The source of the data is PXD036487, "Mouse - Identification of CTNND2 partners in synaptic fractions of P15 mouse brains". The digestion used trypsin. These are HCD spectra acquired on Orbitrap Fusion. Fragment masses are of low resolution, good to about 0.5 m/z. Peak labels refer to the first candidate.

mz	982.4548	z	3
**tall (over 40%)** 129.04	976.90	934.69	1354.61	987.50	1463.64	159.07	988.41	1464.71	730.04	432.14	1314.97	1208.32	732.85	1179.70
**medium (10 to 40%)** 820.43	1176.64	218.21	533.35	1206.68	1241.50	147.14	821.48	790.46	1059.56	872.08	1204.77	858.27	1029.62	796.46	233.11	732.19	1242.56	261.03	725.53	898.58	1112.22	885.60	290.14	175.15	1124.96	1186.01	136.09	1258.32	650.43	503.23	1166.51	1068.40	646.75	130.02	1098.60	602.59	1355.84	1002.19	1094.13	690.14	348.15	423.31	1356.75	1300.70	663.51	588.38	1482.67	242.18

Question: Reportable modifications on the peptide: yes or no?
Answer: No.

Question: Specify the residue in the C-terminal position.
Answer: K, that is, lysine.

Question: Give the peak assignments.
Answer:
| m/z | ion |
|---|---|
| 147.14 | y1 |
| 218.21 | y2 |
| 533.35 | y5 |
| 987.50 | y9 |
| 602.59 | y11^2+ |
| 1463.64 | y13 |
| 796.46 | y14^2+ |
| 1179.70 | y20^2+ |
| 1208.32 | y21^2+ |
| 1314.97 | y23^2+ |
| 432.14 | b3 |
| 588.38 | b5 |
| 1241.50 | b10 |
| 1354.61 | b11 |
| 1482.67 | b12 |
| 790.46 | b13^2+ |
| 872.08 | b14^2+ |
| 129.04 | y1-H2O |
| 1098.60 | y10-H2O |
| 290.14 | a2 |
| 503.23 | a4 |
| 732.85 | y13^2+ or b12-H2O^2+ |
| 136.09 | imm(Y) |
| 159.07 | imm(W) |
| 988.41 | y9 iso1 |
| 1242.56 | b10 iso1 |
| 1464.71 | y13 iso1 |

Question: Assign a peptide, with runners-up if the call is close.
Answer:
1. WMNVGHEEEELKPYSEPELDLSDAK (99%)

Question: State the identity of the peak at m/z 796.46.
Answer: That's y14^2+ at m/z 796.46, in other words the last 14 residues (KPYSEPELDLSDAK), charge 2+.

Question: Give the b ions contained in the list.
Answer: b3, b5, b10, b11, b12, b13 and b14.

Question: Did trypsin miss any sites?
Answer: The peptide contains none.

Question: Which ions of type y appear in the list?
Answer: y1, y2, y5, y9, y11, y13, y14, y20, y21 and y23.